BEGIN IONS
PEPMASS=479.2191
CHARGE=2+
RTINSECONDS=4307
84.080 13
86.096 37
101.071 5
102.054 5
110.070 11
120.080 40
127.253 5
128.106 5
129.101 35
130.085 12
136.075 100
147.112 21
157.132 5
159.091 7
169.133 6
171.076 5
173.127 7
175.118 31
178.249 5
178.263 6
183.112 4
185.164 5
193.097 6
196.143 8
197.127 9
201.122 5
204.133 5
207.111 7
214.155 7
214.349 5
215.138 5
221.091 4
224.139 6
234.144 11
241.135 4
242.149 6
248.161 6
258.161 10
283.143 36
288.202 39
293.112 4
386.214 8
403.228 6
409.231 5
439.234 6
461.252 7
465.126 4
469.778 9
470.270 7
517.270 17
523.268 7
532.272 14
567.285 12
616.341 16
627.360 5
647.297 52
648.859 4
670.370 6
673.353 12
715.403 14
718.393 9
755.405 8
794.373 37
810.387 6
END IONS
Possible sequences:
1. YFDEDLR (very high, 99%)
Formula: C43H60N10O15 | Theoretical neutral mass: 956.4240 Da | Matched intensity: 48% | Bond coverage: 6 of 6 | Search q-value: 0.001 | Neutral mass: 956.424 Da | Stretches of unproven order: none
What each peak is:
mz,ion
86.096,imm. L/I
102.054,imm. E
120.080,imm. F
136.075,imm. Y
175.118,y1
283.143,a2
288.202,y2
403.228,y3
532.272,y4
647.297,y5
794.373,y6

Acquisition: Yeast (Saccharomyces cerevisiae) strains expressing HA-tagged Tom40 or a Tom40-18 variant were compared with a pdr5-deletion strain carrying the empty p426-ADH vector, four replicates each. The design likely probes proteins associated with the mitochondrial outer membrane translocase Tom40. Conditions of this sample: organism: Saccharomyces cerevisiae. Digestion: trypsin. Tandem mass spectra were obtained by HCD.